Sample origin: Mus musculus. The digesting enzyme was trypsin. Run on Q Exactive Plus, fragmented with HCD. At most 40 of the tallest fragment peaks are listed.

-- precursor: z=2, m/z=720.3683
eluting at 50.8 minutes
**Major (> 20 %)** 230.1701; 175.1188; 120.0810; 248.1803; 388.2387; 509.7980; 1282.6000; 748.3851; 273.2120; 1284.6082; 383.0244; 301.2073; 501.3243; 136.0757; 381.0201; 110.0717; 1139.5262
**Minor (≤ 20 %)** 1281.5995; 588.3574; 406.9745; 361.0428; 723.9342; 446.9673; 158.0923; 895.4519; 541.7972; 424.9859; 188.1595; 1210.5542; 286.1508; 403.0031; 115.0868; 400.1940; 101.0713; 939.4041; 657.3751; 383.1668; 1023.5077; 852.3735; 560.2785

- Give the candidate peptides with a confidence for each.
  (tmt)-ASLSC(cam)FQNQR
Match probability: 90%

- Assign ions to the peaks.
  230.17 = intact tag, 175.12 = y1, 120.08 = immonium F, 388.24 = b2, 748.39 = b5, 273.21 = a1, 301.21 = b1, 501.32 = b3, 1139.53 = y9, 588.36 = b4, 158.09 = y1-NH3, 895.45 = b6, 286.15 = y2-NH3, 400.19 = y3-NH3, 101.07 = immonium Q, 939.40 = y7, 1023.51 = b7, 852.37 = y6

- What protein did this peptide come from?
  SWI/SNF-related matrix-associated actin-dependent regulator of chromatin subfamily A containing DEAD/H box 1 (Smarcad1, Q04692), residues 78 to 87.

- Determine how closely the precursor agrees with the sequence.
  Computed m/z 720.3668, giving +2.1 ppm error.